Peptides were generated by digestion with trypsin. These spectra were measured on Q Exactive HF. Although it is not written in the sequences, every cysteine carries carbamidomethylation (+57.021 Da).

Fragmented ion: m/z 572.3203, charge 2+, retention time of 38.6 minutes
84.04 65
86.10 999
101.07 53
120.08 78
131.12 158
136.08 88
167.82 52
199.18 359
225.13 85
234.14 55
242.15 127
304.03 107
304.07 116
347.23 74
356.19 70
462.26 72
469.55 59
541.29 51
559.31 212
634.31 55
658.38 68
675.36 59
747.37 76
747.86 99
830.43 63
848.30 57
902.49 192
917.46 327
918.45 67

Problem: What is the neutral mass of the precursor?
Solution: 1142.626 Da; that is (m/z − 1.00728) times 2.

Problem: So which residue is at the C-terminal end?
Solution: K, that is, lysine.

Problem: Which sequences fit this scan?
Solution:
- LQNLNVDLSK 99%

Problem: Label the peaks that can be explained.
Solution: 234.14 [y2] | 347.23 [y3] | 462.26 [y4] | 675.36 [y6] | 902.49 [y8] | 242.15 [b2] | 356.19 [b3] | 225.13 [b2-NH3] | 84.04 [immonium Q-NH3] | 86.10 [immonium L/I] | 101.07 [immonium Q]

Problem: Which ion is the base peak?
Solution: That's immonium L/I at m/z 86.10, in other words the immonium ion of leucine or isoleucine.

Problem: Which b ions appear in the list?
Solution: b2 and b3.

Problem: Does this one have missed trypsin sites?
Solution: No missed sites.